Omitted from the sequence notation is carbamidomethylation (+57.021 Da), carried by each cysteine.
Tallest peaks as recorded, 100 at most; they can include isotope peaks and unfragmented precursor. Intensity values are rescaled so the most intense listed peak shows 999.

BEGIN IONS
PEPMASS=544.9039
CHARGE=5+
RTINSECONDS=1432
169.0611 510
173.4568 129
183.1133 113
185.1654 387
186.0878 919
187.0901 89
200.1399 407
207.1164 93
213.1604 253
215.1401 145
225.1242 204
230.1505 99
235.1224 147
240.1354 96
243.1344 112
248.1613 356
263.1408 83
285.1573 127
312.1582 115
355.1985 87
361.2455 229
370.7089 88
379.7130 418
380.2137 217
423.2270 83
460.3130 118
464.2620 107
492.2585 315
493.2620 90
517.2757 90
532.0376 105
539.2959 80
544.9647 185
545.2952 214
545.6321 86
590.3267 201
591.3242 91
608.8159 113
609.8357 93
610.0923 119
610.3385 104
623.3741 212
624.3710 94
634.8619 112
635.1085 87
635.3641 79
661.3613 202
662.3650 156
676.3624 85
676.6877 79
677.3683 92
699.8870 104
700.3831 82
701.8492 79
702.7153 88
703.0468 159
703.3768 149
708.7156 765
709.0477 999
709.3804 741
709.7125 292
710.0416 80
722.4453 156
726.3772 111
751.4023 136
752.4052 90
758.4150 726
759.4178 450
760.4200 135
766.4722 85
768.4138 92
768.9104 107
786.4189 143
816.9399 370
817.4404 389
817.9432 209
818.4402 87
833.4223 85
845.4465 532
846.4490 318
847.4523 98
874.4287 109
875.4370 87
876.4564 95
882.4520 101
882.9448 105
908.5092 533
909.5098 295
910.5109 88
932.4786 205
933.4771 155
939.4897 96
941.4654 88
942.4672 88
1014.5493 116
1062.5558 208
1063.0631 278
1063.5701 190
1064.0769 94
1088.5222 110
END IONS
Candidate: GQVLAKPGSIHPHTNFKGEVYVLTK [99%]
Mods: none; Chemical formula: C125H198N34O34; Precursor error: +0.8 ppm; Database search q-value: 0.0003; Source protein: Elongation factor Tu (tuf, Q8R603); Position in protein: 290-314; Observed mass: 2719.483 Da
Fragment ions: b2-NH3 (169.0611), b2 (186.0878), b2 M+1 (187.0901), y2-H2O (230.1505), y2 (248.1613), b3 (285.1573), internal PGSI (355.1985), y3 (361.2455), y4 (460.3130), internal PGSIH (492.2585), internal PGSIH M+1 (493.2620), y5 (623.3741), y18³⁺ (676.3624), y12²⁺ (699.8870), y12²⁺ M+1 (700.3831), y19³⁺ (708.7156), y19³⁺ M+1 (709.0477), y19³⁺ M+2 (709.3804), y19³⁺ M+3 (709.7125), y6 (722.4453), y20³⁺ (751.4023), y13²⁺ (768.4138), y13²⁺ M+1 (768.9104), y14²⁺ (816.9399), y14²⁺ M+1 (817.4404), y14²⁺ M+2 (817.9432), y14²⁺ M+3 (818.4402), y15-H2O²⁺ (876.4564), y8 (908.5092), y8 M+1 (909.5098), y8 M+2 (910.5109), y19²⁺ (1062.5558), y19²⁺ M+1 (1063.0631), y19²⁺ M+2 (1063.5701), y19²⁺ M+3 (1064.0769)

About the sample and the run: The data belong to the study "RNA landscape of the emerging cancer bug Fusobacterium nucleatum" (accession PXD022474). The origin of the sample is Fusobacterium nucleatum subsp. nucleatum ATCC 23726. Conditions of this sample: strain: ATCC 23726. Digestion was done with trypsin. Peptides were fragmented with HCD and the spectra were recorded on Orbitrap Fusion.